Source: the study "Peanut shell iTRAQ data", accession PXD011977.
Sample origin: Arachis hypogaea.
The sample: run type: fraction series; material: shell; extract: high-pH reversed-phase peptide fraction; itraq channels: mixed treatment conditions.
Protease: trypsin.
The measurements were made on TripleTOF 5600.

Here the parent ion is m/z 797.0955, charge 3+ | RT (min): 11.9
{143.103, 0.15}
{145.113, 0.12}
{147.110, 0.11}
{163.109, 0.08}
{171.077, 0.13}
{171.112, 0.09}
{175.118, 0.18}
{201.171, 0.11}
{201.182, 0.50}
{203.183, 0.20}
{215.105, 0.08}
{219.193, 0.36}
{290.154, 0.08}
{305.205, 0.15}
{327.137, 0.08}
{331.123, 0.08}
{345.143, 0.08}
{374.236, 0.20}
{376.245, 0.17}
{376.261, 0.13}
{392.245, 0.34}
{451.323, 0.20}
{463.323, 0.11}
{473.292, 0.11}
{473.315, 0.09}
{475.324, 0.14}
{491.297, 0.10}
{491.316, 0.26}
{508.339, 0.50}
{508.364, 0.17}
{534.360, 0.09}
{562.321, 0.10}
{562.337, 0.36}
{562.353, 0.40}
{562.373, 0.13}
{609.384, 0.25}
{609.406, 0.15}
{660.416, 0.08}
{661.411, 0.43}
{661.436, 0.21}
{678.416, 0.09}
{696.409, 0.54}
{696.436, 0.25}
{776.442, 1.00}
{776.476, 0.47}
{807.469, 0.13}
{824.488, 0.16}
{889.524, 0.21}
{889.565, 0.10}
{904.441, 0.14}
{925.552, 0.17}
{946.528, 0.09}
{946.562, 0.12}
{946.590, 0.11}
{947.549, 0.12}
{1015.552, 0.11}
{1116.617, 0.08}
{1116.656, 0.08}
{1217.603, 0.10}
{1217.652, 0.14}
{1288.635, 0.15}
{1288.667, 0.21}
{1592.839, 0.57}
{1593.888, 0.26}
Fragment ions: 451.323 y1 +K[+304.2054] | 508.339 y2 +G | 609.384 y3 +T | 696.409 y4 +S | 824.488 y5 +Q | 392.245 b1 +[+304.2054]-S | 491.316 b2 +V | 562.353 b3 +A | 661.411 b4 +V | 776.442 b5 +D | 889.524 b6 +I | 946.562 b7 +G | 678.416 y4-H2O | 1116.617 b9-H2O | 463.323 a2 | 534.360 a3 | 331.123 internal SNE | 345.143 internal NET
Sequence: [+304.2054]-SVAVDIGSTSNETQSTGK[+304.2054] (prob. 99%)
Modifications: an iTRAQ 8-plex tag on the N-terminus and an iTRAQ 8-plex tag on K18; Error: +2.2 ppm; Explained intensity: 39%; From protein: ABC transporter domain-containing protein (Ahy_B01g056447, A0A445AZ12); Protein positions: 823-840; Taxon: Arachis hypogaea; Order not fixed by the main ion series: S8-T13